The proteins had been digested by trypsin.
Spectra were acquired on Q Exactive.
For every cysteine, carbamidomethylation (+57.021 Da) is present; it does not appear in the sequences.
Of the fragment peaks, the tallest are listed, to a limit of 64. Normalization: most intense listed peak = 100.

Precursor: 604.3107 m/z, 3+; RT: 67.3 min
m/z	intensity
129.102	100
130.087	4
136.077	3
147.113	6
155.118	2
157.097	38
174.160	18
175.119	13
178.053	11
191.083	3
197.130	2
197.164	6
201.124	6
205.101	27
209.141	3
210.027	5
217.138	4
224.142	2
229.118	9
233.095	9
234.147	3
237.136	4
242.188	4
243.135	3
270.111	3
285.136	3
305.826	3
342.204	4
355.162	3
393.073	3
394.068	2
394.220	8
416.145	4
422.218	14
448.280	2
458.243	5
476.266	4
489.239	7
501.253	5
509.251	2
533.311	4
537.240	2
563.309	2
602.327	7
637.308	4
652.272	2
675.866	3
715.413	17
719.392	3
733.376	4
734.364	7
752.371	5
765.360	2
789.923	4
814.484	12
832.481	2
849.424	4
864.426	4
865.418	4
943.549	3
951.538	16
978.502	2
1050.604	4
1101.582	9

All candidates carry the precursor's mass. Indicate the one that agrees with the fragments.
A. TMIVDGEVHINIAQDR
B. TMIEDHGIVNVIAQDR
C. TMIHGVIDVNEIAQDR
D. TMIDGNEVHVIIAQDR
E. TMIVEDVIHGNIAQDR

Candidate D, TMIDGNEVHVIIAQDR.

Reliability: 99%
Matched peaks: y1 at 175.119, a2 at 205.101, b2 at 233.095, DGNE internal at 416.145, y8²⁺ at 476.266, y4 at 489.239, y5 at 602.327, y12²⁺ at 675.866, y6 at 715.413, y13²⁺ at 733.376, b14-H2O²⁺ at 752.371, y14²⁺ at 789.923, y7 at 814.484, y8 at 951.538, y9 at 1050.604
Likely co-fragmented peptide: KIEVIKPGDLGVDLTSK (3+, m/z 604.69): y1 at 147.113, y2 at 234.147, b2 at 242.188, y4 at 448.280, y7 at 719.392, y8 at 832.481, y11 at 1101.582